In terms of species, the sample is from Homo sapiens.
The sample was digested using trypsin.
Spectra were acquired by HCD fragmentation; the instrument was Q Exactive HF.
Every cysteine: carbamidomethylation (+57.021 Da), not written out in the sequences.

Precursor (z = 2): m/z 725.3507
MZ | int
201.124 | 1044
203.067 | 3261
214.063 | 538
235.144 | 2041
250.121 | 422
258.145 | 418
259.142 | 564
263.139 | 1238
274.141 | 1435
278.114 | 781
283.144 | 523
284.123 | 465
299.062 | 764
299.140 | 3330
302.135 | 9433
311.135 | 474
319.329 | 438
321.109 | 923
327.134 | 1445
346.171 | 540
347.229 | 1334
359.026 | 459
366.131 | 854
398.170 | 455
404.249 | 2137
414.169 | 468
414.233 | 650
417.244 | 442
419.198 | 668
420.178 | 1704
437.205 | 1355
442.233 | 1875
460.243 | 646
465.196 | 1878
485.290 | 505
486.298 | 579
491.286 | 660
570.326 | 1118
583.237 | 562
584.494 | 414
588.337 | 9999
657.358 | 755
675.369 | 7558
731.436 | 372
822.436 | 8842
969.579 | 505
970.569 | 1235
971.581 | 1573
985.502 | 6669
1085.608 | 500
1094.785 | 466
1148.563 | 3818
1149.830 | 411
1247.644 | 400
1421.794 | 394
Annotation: 347.23: y2; 404.25: y3; 491.29: y4; 588.34: y5; 675.37: y6; 822.44: y7; 985.50: y8; 1148.56: y9; 1247.64: y10; 203.07: b2; 302.14: b3; 465.20: b4; 570.33: y5-H2O; 657.36: y6-H2O; 284.12: b3-H2O; 274.14: a3; 437.21: a4; 235.14: internal VY-CO; 258.15: internal GK[Lactyl]; 263.14: internal VY; 299.14: internal YY-CO; 327.13: internal YY; 398.17: internal YFS; 442.23: internal PSGK[Lactyl]
Hits: {"SDVYYFSPSGK[Lactyl]K": "90%"}
Mods: lactylation on K11
Precursor mass error: +3.1 ppm
Matched intensity: 78%
Bonds covered: 9 of 11
Organism: Homo sapiens
Measured neutral mass: 1448.687 Da